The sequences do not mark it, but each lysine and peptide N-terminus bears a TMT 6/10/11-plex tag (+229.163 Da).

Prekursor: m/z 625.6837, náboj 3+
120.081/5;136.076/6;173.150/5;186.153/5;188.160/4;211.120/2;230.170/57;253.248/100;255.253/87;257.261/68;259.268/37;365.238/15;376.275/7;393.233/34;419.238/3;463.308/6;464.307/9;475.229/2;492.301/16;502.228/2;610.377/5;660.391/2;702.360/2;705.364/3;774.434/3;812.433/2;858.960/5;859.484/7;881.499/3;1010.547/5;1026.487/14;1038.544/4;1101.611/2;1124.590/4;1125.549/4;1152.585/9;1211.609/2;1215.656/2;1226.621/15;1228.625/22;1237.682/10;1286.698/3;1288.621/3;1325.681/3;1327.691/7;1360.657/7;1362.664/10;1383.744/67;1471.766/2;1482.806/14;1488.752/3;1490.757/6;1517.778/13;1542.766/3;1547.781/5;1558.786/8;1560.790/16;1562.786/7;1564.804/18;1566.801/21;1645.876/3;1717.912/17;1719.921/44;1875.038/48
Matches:
  YVPANLENIFSK, carrying a sodium ion in place of a proton (+21.982 Da) at an undetermined site [very likely]
Protein's organism: Pisum sativum | Measured neutral mass: 1874.029 Da
Identified fragments:
1383.744  y10
230.170  cleaved tag
1875.038  parent
393.233  b1
492.301  b2
365.238  a1
1482.806  y11
1152.585  b8
464.307  a2
376.275  y1
136.076  immonium Y
463.308  y2
1010.547  a7
120.081  immonium F
610.377  y3
1124.590  a8
1038.544  b7
774.434  b5
1286.698  y9
1101.611  y7
1215.656  y8
660.391  b4

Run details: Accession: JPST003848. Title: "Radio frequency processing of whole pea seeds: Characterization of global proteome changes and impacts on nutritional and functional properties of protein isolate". Sample origin: Lathyrus oleraceus subsp. oleraceus. Protein isolate from pea seeds, TMT labelling, fractionation into 8 fractions per plex, LC-MS/MS on Q Exactive. Digestion: trypsin. MS/MS acquired on Q Exactive.